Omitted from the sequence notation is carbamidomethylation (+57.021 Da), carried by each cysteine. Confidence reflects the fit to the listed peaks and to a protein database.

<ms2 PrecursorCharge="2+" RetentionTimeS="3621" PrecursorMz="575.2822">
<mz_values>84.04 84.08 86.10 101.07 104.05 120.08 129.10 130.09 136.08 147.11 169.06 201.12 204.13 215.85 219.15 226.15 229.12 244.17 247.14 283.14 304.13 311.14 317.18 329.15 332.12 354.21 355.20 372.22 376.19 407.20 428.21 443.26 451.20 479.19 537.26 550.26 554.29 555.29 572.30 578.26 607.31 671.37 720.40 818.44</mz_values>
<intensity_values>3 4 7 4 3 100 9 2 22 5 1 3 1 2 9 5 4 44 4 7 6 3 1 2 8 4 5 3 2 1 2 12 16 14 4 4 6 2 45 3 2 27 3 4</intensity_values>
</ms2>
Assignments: y1 +K = 147.11 | y2 +P = 244.17 | y3 +Q = 372.22 | y4 +A = 443.26 | y5 +E = 572.30 | y6 +V = 671.37 | y7 +F = 818.44 | b2 +(pyro)-QG = 169.06 | b3 +Y = 332.12 | b4 +F = 479.19 | b5 +V = 578.26 | y1-H2O = 129.10 | y1-NH3 = 130.09 | y2-H2O = 226.15 | y3-H2O = 354.21 | y3-NH3 = 355.20 | y5-H2O = 554.29 | a1 = 84.04 | a3 = 304.13 | a4 = 451.20 | a5 = 550.26 | internal VE-CO = 201.12 | internal FV-CO = 219.15 | internal VE = 229.12 | internal FV = 247.14 | internal EAQ-H2O = 311.14 | internal EAQ = 329.15 | internal FVE = 376.19 | internal VEAQ = 428.21 | K-NH3 immonium = 84.08 | Q immonium = 101.07 | F immonium = 120.08 | Y immonium = 136.08
Rank 1: (pyro)-QGYFVEAQPK
Reliability: 0.99
PTMs: cyclisation to pyroglutamate on the N-terminus; Theoretical neutral mass: 1148.5502 Da; Mass error: -0.3 ppm; Share of listed intensity explained: 92%; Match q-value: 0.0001; Species: Homo sapiens; Neutral mass: 1148.550 Da; Stretches of unproven order: Q1-G2

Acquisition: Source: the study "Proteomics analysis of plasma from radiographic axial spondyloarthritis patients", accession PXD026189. Derived from Homo sapiens. Recorded for this sample: material: depleted plasma; treatment: adalimumab; clinical group: axial spondyloarthritis, responder. Proteolytic enzyme: trypsin. MS/MS acquired on Q Exactive HF.